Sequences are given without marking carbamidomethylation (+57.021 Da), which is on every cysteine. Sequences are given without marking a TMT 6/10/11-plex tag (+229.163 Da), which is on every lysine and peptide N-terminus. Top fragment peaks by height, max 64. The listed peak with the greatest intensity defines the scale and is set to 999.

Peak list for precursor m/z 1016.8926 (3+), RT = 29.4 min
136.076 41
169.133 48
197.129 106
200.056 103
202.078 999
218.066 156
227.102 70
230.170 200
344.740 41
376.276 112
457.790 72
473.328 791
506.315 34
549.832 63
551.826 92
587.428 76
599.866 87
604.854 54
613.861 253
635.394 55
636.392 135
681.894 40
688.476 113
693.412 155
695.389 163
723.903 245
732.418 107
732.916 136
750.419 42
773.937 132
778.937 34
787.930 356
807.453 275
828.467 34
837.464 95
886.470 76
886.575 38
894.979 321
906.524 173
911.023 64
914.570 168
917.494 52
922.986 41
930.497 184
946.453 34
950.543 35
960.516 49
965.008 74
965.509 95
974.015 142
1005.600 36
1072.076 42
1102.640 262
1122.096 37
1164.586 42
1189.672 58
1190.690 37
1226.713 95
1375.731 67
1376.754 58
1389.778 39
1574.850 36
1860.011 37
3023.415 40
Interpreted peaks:
473.328	y2
787.930	b10²⁺
894.979	b12²⁺
807.453	y5
1102.640	y8
613.861	b7²⁺
723.903	b9²⁺
230.170	intact tag
930.497	b13²⁺
906.524	y6
914.570	b4
695.389	b8²⁺
693.412	y4
974.015	b14²⁺
636.392	y3
688.476	b2
376.276	y1
197.129	PV internal
965.509	b14-NH3²⁺
837.464	b11²⁺
1226.713	b7
551.826	y8²⁺
587.428	b1
886.470	b12-NH3²⁺
965.008	b14-H2O²⁺
457.790	b4²⁺
227.102	PE internal
1375.731	y11
549.832	b6²⁺
1189.672	y9
604.854	b7-H2O²⁺
169.133	PV-CO internal
1072.076	b16²⁺
344.740	b2²⁺
136.076	Y immonium
1389.778	b8
886.575	a4
1005.600	y7
1574.850	b10
828.467	b11-H2O²⁺
506.315	b5²⁺
Match: KTPEPSQYGQVDASPVVNGYPK
Confidence: 99%
Other contenders: none found
PTMs: only the fixed ones; Formula: C129[13C]12H221N30[15N]3O41; Mass error: +0.8 ppm; Share of listed intensity explained: 70%; Bond coverage: 20 of 21; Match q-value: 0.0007; Measured neutral mass: 3047.656 Da; Order not fixed by the main ion series: P3-E4

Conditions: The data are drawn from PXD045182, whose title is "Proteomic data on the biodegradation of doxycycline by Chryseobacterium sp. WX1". This one is from Chryseobacterium sp. P567. Experimental condition: strain: WX1; material: cells; time: 24 h; medium: doxycycline degradation medium. The proteins had been digested by trypsin. Instrument: Orbitrap Exploris 480; fragmentation: HCD.